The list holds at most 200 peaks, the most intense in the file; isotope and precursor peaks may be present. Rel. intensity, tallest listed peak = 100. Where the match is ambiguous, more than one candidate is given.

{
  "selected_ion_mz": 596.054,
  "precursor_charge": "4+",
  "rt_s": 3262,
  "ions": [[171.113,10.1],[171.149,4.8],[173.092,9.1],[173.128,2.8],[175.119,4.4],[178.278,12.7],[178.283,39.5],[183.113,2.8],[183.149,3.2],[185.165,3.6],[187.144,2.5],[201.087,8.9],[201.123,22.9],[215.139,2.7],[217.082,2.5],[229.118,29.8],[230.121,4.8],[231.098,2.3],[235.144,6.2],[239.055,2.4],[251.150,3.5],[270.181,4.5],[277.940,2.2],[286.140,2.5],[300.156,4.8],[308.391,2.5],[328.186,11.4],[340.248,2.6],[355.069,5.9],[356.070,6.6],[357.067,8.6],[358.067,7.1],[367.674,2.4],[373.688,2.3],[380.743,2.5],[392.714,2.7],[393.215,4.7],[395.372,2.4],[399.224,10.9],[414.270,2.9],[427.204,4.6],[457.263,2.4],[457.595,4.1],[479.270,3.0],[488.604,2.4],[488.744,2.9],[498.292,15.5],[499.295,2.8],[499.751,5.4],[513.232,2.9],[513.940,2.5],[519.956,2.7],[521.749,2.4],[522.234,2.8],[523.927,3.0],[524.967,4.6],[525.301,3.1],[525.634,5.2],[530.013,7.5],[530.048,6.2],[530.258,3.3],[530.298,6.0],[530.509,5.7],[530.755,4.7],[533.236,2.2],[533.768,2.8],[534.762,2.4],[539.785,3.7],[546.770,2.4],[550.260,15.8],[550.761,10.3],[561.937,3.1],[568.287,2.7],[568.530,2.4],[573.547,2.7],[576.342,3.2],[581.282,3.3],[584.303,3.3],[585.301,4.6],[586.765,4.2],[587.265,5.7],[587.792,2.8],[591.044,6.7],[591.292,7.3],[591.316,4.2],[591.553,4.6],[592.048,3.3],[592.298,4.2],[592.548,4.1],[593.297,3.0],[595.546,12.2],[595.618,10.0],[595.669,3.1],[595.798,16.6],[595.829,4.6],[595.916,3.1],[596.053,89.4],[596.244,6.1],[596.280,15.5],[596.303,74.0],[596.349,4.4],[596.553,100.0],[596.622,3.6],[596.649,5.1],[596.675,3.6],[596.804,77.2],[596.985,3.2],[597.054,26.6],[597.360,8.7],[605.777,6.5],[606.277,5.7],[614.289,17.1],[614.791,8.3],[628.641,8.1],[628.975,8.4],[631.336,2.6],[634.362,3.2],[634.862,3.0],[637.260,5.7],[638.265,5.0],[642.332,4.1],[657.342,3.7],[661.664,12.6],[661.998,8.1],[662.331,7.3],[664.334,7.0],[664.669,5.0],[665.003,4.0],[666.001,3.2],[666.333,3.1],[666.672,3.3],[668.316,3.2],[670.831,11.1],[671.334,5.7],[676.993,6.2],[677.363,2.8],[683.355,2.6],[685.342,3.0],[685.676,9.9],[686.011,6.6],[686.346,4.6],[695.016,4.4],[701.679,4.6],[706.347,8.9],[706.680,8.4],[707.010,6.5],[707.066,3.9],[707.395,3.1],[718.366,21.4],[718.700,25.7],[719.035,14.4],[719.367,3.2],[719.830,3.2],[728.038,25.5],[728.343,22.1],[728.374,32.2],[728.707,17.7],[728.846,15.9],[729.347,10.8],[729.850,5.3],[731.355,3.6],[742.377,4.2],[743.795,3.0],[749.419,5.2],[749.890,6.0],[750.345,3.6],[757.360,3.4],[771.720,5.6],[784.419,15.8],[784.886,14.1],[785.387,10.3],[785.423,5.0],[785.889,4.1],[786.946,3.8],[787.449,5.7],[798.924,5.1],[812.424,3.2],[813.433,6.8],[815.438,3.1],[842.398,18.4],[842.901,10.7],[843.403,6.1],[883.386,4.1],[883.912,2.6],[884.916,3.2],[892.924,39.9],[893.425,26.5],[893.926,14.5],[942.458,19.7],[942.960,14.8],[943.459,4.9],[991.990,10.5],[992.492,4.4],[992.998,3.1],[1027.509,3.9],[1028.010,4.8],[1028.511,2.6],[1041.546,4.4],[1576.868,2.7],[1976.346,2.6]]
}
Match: VEVAVVTDLDIQGGIDKSDHDR (confidence 99%)
Mods: none
Monoisotopic mass: 2380.1870 Da
Explained intensity: 52%
Bond coverage: 15 of 21
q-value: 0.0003
From protein: Sporulation-control protein spo0M (spo0M, P71088)
Location: 110-131
Taxon: Bacillus subtilis
Observed mass: 2380.187 Da
Residues the ladder does not order: V1-E2, G14-D16, K17-D19, H20-D21
Peaks accounted for: 171.113: internal-VA | 175.119: y1 | 201.123: a2 | 217.082: internal-TD | 229.118: b2 | 230.121: b2 13C | 270.181: internal-VAV | 286.140: internal-GID | 300.156: internal-EVA | 328.186: b3 | 399.224: b4 | 427.204: y3 | 498.292: b5 | 499.295: b5 13C | 513.232: y9-NH3++ | 521.749: y9++ | 550.260: y10++ | 550.761: y10++ 13C | 561.937: y15+++ | 596.053: p++++ | 596.303: p++++ 13C | 596.553: p++++ 13C2 | 605.777: y11-NH3++ | 606.277: y11-NH3++ 13C | 614.289: y11++ | 614.791: y11++ 13C | 628.641: y17+++ | 628.975: y17+++ 13C | 661.664: y18+++ | 661.998: y18+++ 13C | 662.331: y18+++ 13C2 | 670.831: y12++ | 671.334: y12++ 13C | 685.342: y19+++ | 718.366: y20+++ | 718.700: y20+++ 13C | 719.035: y20+++ 13C2 | 719.367: y20+++ 13C3 | 719.830: y13-NH3++ | 728.343: y13++ | 728.846: y13++ 13C | 729.347: y13++ 13C2 | 729.850: y13++ 13C3 | 757.360: y6 | 784.886: y14++ | 785.387: y14++ 13C | 785.889: y14++ 13C2 | 813.433: b8 | 842.398: y15++ | 842.901: y15++ 13C | 843.403: y15++ 13C2 | 883.912: y16-H2O++ | 892.924: y16++ | 893.425: y16++ 13C | 893.926: y16++ 13C2 | 942.458: y17++ | 942.960: y17++ 13C | 943.459: y17++ 13C2 | 991.990: y18++ | 992.492: y18++ 13C | 992.998: y18++ 13C2 | 1027.509: y19++ | 1028.010: y19++ 13C | 1028.511: y19++ 13C2 | 1041.546: b10

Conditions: Sample species: Bacillus subtilis subsp. subtilis str. 168. Sample conditions: strain: 168; material: cells, soluble proteome; treatment: in-cell crosslinking with DSSO; extract: crosslinked peptides enriched by cation exchange and size exclusion chromatography. Proteins were proteolysed with trypsin. Acquired on Orbitrap Fusion Lumos.